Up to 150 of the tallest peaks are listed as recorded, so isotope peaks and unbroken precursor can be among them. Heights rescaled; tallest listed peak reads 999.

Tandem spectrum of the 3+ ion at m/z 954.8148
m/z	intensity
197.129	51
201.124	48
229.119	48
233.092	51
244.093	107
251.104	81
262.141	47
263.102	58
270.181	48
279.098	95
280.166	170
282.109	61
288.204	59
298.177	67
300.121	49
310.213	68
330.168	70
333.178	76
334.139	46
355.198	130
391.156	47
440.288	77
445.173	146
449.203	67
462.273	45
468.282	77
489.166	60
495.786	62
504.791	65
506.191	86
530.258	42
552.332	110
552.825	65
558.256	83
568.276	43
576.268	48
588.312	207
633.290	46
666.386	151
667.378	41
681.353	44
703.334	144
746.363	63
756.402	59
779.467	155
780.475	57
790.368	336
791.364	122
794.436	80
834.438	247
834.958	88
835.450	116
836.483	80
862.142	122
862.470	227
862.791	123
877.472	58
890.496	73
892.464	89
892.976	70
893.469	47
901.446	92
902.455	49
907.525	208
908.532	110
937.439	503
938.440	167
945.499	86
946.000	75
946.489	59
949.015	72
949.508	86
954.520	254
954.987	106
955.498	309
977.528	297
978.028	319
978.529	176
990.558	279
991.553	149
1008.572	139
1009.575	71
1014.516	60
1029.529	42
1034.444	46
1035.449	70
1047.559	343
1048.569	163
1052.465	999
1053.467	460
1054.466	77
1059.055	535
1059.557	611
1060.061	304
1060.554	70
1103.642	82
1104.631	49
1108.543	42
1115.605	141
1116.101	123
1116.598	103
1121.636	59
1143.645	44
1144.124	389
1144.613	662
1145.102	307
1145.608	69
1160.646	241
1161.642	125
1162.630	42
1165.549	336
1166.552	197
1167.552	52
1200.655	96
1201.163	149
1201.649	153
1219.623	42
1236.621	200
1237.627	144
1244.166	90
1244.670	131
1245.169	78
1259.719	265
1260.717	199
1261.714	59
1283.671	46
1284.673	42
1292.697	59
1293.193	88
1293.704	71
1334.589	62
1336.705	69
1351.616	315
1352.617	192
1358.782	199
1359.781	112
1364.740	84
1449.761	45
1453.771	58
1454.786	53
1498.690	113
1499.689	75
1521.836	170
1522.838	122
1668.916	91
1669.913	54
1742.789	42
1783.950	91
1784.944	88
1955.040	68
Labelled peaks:
288.204  y2
588.312  y4
703.334  y5
790.368  y6
937.439  y7
1052.465  y8
1165.549  y9
1351.616  y11
1498.690  y12
310.213  b3
552.332  b5
666.386  b6
779.467  b7
836.483  b8
907.525  b9
1008.572  b10
1364.740  b13
1034.444  y8-H2O
1035.449  y8-NH3
1334.589  y11-NH3
890.496  b9-NH3
990.558  b10-H2O
1103.642  b11-H2O
1104.631  b11-NH3
330.168  internal-TLD
334.139  internal-FDA
506.191  internal-DQFD
780.475  b7 M+1
791.364  y6 M+1
908.532  b9 M+1
938.440  y7 M+1
991.553  b10-H2O M+1
1009.575  b10 M+1
1053.467  y8 M+1
1054.466  y8 M+2
1166.552  y9 M+1
1167.552  y9 M+2
1352.617  y11 M+1
1499.689  y12 M+1
Rank 1: IPVIENLGATLDQFDAIDFSDNE[Carbamidomethyl]IR - 70%
Observed mass: 2861.423 Da

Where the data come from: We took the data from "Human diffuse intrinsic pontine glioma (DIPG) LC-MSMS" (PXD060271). Sample species: Homo sapiens. The study examines how H3.3K27M oncohistones drive CREB5/ID1 expression to sustain stem-like states in diffuse intrinsic pontine glioma (DIPG) cells, and how CREB5 works with the chromatin remodeler BRG1. This dataset is an anti-Flag immunoprecipitation mass spectrometry experiment in DIPG cells, comparing a Flag-tagged bait with an empty vector control. Experimental condition: material: cells; extract: anti-Flag immunoprecipitation. Proteins were cut into peptides with trypsin. Measured on Q Exactive HF (HCD).